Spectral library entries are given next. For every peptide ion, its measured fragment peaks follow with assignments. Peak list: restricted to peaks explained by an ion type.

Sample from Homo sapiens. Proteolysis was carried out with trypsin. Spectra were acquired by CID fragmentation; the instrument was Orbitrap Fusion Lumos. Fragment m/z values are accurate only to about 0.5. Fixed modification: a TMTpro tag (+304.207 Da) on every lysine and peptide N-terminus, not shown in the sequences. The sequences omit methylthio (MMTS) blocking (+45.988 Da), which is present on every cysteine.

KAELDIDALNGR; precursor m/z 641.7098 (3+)
-----
1) mz=697.5 int=100 b7++
2) mz=583.5 int=83 b5++
3) mz=530.3 int=70 y5
4) mz=758.4 int=40 y7
5) mz=635.8 int=28 precursor-H2O+++
6) mz=469.3 int=23 b3++
7) mz=531.3 int=19 y5 13C
8) mz=732.9 int=18 b8++
9) mz=759.4 int=16 y7 13C
10) mz=873.3 int=15 y8
11) mz=1186.6 int=9 y11
12) mz=789.5 int=8 b9++
13) mz=986.6 int=8 y9
14) mz=987.5 int=6 y9 13C
15) mz=645.2 int=4 y6
-----
ID confidence: 0.99